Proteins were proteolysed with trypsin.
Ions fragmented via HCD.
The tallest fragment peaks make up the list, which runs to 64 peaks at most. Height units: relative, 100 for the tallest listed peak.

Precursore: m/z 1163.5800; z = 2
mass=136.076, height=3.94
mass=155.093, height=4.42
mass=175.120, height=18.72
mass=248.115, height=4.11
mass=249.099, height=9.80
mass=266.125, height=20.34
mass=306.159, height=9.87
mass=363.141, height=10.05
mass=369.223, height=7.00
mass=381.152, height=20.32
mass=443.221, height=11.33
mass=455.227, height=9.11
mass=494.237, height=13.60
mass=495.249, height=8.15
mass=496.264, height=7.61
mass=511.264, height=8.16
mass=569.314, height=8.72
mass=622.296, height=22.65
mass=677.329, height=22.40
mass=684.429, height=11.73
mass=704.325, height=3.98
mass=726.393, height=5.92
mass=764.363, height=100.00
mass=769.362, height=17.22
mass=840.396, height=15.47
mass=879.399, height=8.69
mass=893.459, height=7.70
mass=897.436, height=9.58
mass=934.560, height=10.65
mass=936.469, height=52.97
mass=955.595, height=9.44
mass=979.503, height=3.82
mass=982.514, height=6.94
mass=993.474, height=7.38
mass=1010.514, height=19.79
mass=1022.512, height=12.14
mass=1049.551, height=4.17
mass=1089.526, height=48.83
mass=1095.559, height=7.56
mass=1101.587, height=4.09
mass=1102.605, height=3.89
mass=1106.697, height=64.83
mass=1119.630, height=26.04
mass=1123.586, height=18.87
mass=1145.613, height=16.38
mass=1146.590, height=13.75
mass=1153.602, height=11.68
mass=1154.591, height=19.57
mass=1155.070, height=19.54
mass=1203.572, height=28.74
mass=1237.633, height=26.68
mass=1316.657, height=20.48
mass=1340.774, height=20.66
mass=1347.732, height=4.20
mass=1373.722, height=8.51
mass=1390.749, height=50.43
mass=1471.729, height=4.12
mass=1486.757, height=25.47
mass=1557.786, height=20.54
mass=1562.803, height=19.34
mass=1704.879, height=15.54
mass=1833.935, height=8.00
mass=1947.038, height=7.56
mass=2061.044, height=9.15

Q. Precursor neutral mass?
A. Evaluating 2 × (m/z − 1.00728) gives 2325.145 Da.

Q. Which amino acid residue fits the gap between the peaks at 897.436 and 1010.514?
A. The observed gap, 113.078, agrees with the residue mass of leucine or isoleucine (L/I), 113.084.

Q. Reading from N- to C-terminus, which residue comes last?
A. Arginine, written R.

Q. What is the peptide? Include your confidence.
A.
- HQDLQFAGLLNPLDSPHHMR (0.99)

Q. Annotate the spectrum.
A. 175.120 (y1), 306.159 (y2), 443.221 (y3), 677.329 (y5), 764.363 (y6), 879.399 (y7), 1089.526 (y9), 1203.572 (y10), 1316.657 (y11), 1486.757 (y13), 1557.786 (y14), 1704.879 (y15), 2061.044 (y18), 266.125 (b2), 381.152 (b3), 494.237 (b4), 622.296 (b5), 769.362 (b6), 840.396 (b7), 897.436 (b8), 1010.514 (b9), 1123.586 (b10), 1237.633 (b11), 1562.803 (b14), 1022.512 (y18-NH3(2+)), 248.115 (b2-H2O), 249.099 (b2-NH3), 363.141 (b3-H2O), 993.474 (b9-NH3), 982.514 (a9), 1154.591 (precursor-H2O(2+)), 1155.070 (precursor-NH3(2+))

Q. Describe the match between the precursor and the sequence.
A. Referenced to the computed m/z of 1163.5791, the error is +0.8 ppm.

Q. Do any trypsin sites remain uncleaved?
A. Missed cleavages: none.

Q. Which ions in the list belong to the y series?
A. y1, y2, y3, y5, y6, y7, y9, y10, y11, y13, y14, y15 and y18.